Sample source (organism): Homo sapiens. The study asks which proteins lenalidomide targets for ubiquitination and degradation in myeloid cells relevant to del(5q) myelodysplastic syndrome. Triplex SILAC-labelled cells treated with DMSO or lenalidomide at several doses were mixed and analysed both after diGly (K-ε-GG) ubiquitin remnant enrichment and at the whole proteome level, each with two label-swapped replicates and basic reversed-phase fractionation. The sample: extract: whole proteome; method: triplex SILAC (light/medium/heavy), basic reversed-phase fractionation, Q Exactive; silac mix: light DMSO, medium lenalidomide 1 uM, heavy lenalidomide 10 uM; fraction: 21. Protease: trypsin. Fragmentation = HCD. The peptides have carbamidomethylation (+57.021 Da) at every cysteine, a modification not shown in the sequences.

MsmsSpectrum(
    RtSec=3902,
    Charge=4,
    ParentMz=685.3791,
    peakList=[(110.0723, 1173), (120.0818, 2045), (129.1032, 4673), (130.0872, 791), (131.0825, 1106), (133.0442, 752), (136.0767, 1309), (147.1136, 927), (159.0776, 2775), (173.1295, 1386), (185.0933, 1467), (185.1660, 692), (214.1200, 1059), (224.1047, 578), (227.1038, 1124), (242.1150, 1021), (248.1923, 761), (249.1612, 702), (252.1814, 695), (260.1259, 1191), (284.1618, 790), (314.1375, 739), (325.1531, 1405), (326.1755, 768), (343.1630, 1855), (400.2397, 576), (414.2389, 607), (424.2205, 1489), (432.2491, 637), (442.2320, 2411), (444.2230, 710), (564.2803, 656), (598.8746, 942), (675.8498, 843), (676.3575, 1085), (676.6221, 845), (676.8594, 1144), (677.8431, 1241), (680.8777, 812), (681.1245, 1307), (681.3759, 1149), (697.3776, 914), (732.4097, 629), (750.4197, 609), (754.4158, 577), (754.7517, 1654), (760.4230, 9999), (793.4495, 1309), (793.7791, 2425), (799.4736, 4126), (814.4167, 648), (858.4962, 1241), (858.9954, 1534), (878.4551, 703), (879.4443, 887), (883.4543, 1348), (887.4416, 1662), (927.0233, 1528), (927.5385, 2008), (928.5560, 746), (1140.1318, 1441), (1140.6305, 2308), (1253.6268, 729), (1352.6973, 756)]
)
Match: TGTTVPESIHSFIGDGLVKPEALNKK (90%)
Formula: C122H200N32O39
Theoretical neutral mass: 2737.4650 Da
Backbone bonds with an ion: 9 of 25
Fragment assignments:
- y1, 147.11
- y7, 799.47
- y7(2+), 400.24
- y11(2+), 598.87
- y16(2+), 858.50
- y17(2+), 927.02
- y21(2+), 1140.13
- y21(3+), 760.42
- y22(3+), 793.45
- b2, 159.08
- b3, 260.13
- y1-H2O, 129.10
- y1-NH3, 130.09
- b3-H2O, 242.12
- b4-H2O, 343.16
- b5-H2O, 442.23
- b13-H2O, 1352.70
- a2, 131.08
- p-H2O(4+), 680.88
- p-NH3(4+), 681.12
- internal-PE, 227.10
- internal-PES, 314.14
- internal-VPE, 326.18
- internal-PESIH, 564.28
- immonium H, 110.07
- immonium F, 120.08
- p-NH3(4+) 13C, 681.38
- y22(3+) 13C, 793.78
- y16(2+) 13C, 859.00
- y21(2+) 13C, 1140.63